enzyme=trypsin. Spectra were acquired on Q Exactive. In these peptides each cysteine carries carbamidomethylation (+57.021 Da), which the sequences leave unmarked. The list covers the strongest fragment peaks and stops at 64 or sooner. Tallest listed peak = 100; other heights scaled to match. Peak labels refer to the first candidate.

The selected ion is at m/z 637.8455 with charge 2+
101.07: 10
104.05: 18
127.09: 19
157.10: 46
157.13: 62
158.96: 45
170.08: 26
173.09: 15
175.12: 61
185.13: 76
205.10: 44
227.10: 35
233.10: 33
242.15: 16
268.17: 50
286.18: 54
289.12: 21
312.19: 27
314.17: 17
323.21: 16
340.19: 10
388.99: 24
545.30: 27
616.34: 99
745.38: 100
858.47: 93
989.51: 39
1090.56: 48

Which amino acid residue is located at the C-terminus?
The residue is arginine (R).

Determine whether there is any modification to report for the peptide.
No, there is none to report.

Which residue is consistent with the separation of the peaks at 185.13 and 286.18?
The difference is 101.05, which corresponds to threonine (T), residue mass 101.05.

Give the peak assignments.
101.07  imm(Q)
104.05  imm(M)
157.13  a_2
173.09  int. AT
175.12  y_1
185.13  b_2
205.10  int. TM-CO
233.10  int. TM
242.15  int. LQ
268.17  b_3-H2O
286.18  b_3
314.17  int. LEA
545.30  y_4
616.34  y_5
745.38  y_6
858.47  y_7
989.51  y_8
1090.56  y_9

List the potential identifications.
LATMLEALQER (prob. 99%)